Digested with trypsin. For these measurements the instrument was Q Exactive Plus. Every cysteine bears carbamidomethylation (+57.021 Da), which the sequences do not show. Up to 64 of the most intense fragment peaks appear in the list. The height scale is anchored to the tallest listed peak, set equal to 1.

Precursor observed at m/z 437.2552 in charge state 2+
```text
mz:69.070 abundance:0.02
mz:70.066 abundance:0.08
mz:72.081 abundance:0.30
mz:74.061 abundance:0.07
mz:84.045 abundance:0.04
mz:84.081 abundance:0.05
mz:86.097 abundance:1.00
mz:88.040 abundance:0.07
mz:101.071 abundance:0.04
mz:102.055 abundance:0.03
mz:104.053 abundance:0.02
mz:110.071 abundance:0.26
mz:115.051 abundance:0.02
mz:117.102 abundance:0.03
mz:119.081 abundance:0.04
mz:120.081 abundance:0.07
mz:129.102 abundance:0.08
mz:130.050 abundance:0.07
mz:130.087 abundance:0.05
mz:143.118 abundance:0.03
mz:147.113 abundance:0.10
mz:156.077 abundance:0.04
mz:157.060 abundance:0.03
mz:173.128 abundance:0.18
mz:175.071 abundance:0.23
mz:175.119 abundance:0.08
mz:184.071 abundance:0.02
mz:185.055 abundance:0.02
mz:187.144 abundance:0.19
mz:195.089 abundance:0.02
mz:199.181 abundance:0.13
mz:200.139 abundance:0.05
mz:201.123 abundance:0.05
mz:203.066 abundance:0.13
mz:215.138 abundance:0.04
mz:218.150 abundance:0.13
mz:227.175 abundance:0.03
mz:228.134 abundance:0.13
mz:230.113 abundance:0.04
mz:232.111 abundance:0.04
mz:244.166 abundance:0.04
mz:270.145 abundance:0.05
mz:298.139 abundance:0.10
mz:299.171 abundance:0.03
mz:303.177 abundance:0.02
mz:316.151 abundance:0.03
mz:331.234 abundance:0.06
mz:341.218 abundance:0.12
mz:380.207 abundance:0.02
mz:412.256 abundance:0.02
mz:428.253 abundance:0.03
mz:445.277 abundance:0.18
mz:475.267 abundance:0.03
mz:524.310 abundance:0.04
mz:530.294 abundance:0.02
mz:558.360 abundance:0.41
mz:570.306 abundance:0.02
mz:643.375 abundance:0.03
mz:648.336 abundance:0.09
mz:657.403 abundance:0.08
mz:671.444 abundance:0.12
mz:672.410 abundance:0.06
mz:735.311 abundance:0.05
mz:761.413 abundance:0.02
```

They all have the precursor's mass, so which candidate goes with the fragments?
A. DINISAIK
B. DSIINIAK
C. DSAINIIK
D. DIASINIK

Choice B (DSIINIAK).

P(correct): 99%
Peak assignments:
84.081,imm. K-NH3
86.097,imm. L/I
88.040,a1+
129.102,y1-H2O+
130.087,y1-NH3+
147.113,y1+
175.071,a2+
185.055,b2-H2O+
199.181,internal-II-CO
200.139,y2-H2O+
201.123,y2-NH3+
203.066,b2+
218.150,y2+
227.175,internal-II
228.134,internal-IN
298.139,b3-H2O+
299.171,internal-NIA
316.151,b3+
331.234,y3+
341.218,internal-IIN
412.256,internal-INIA
428.253,prec-H2O++
445.277,y4+
558.360,y5+
671.444,y6+